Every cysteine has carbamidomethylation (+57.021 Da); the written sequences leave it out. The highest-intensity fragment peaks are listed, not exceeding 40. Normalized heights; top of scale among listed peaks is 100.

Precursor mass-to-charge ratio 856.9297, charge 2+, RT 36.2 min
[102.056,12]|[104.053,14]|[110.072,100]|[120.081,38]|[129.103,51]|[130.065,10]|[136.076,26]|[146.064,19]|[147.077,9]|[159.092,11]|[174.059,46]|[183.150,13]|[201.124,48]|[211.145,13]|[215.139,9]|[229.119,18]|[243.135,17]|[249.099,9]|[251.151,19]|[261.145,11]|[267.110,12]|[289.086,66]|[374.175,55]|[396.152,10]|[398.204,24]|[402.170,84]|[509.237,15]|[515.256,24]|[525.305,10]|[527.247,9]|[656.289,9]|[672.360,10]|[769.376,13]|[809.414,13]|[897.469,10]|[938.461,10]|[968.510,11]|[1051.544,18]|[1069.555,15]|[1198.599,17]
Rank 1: [Acetyl]-MDIIETAKLEEHLE
Chance of being right: 99%
Mods: acetylation on the N-terminus | Calculated mass: 1711.8339 Da | Error: +6.4 ppm | Source protein: Phosphatidylcholine:ceramide cholinephosphotransferase 2 (SGMS2, Q8NHU3) | Position in protein: 1-14 | Taxon: Homo sapiens | Residues whose order the peaks leave open: L13-E14
Explained peaks: 261.145: y2, 398.204: y3, 527.247: y4, 656.289: y5, 769.376: y6, 897.469: y7, 968.510: y8, 1069.555: y9, 1198.599: y10, 174.059: b1, 289.086: b2, 402.170: b3, 515.256: b4, 243.135: y2-H2O, 509.237: y4-H2O, 1051.544: y9-H2O, 146.064: a1, 374.175: a3, 201.124: int DI-CO, 229.119: int DI, 249.099: int EH-H2O, 251.151: int HL, 267.110: int EH, 396.152: int EEH, 102.056: imm E, 104.053: imm M, 110.072: imm H

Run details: Source species: Homo sapiens. Conditions of this sample: strain: EBV-transformed B-lymphoblastoid cell line; material: cells; medium: RPMI with 10% fetal calf serum; extract: HLA-DQ bound peptides, anti-DQ affinity purification and acid elution; method: nano-LC C18, Q Exactive data-dependent acquisition, positive mode. The peptide ions were fragmented by HCD.